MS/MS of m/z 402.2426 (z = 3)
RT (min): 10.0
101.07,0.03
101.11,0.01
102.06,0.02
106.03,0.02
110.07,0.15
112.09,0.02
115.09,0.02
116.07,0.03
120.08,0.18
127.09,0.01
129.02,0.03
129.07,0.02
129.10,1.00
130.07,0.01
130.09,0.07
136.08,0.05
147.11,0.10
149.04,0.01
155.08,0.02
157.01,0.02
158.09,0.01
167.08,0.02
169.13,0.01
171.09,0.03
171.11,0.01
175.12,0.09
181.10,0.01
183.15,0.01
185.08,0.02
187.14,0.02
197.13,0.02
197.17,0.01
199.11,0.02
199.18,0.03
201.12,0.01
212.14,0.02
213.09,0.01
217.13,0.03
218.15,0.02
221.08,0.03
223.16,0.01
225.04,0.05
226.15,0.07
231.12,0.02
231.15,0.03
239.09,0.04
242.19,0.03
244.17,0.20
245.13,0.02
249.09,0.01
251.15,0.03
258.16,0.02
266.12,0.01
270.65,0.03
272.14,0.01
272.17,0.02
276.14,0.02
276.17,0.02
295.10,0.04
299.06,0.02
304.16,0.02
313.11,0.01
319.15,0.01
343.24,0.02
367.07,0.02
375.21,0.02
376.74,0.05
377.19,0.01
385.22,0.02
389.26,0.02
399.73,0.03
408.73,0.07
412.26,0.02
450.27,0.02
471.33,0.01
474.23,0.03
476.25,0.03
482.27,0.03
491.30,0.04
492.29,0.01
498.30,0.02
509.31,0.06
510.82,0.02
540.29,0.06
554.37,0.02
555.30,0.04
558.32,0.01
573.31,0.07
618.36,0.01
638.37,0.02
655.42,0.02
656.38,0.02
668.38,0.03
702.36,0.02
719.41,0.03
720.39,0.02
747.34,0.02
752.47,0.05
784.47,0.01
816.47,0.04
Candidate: IKFPTM[Oxidation]KVPK (99%)
Monoisotopic mass: 1203.7050 Da; Mass error: +0.8 ppm; Protein: Neuroblast differentiation-associated protein AHNAK (AHNAK, Q09666); Location: 304-313; Organism: Homo sapiens; Measured neutral mass: 1203.706 Da; Order not fixed by the main ion series: I1-K2
What each peak is: K immonium = 101.11 | F immonium = 120.08 | y_1-H2O = 129.10 | y_1-NH3 = 130.09 | y_1 = 147.11 | y_2-H2O = 226.15 | b_2 = 242.19 | y_2 = 244.17 | y_3 = 343.24 | internal M[Oxidation]KV = 375.21 | y_7-CH4SO 2+ = 376.74 | internal TM[Oxidation]K = 377.19 | b_3 = 389.26 | y_7-H2O 2+ = 399.73 | y_7 2+ = 408.73 | y_8-CH4SO 2+ = 450.27 | y_4 = 471.33 | internal TM[Oxidation]KV = 476.25 | y_8 2+ = 482.27 | y_5-CH4SO = 554.37 | internal PTM[Oxidation]KV = 573.31 | y_5 = 618.36 | y_6-CH4SO = 655.42 | y_6 = 719.41 | y_7-CH4SO = 752.47 | y_7 = 816.47

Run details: The sample is from Homo sapiens. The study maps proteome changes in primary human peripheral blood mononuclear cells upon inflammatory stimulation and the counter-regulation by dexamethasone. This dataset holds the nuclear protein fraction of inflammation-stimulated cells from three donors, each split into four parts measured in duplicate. Conditions of this sample: material: peripheral blood mononuclear cells; treatment: inflammatory stimulation; extract: nuclear proteins; method: Q Exactive LC-MS/MS. Cleavage enzyme: trypsin. Tandem mass spectra were obtained by HCD.